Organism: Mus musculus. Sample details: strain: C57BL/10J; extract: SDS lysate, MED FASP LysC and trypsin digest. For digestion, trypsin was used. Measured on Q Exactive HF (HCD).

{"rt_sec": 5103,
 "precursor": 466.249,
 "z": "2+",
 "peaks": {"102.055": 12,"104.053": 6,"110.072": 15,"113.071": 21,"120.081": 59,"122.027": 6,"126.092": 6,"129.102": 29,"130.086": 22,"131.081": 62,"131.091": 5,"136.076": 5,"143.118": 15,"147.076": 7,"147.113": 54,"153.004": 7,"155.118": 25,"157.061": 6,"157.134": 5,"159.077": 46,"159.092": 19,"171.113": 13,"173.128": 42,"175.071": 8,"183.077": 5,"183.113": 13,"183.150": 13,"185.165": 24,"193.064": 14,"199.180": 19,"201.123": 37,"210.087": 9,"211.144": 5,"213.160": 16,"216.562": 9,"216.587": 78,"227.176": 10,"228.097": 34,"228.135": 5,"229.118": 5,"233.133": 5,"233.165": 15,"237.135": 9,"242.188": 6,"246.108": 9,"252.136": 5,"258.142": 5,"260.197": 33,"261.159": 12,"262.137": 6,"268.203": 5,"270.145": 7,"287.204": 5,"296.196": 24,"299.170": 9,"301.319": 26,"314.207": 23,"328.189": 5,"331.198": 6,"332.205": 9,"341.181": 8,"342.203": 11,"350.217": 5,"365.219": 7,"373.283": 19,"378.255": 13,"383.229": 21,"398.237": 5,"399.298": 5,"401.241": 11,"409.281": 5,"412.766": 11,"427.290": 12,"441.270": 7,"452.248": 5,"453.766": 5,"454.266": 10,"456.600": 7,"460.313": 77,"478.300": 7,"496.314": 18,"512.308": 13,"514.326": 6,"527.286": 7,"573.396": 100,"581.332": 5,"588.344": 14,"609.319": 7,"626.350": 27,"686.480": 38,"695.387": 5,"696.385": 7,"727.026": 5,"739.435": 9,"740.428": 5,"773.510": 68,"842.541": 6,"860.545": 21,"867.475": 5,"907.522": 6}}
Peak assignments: y1 = 122.027, y2 = 193.064, b2 = 213.160, b3 = 342.203, b4 = 441.270, b5 = 512.308, b6 = 626.350, b7 = 739.435, b6-NH3 = 609.319, a2 = 185.165, a3 = 314.207, immonium E = 102.055
Shortlist:
* LVEVANLAC - fairly confident
PTMs: none
Chemical formula: C40H70N10O13S
Theoretical neutral mass: 930.4845 Da
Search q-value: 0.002
Neutral mass: 930.483 Da
Cleavage: one end was not made by the enzyme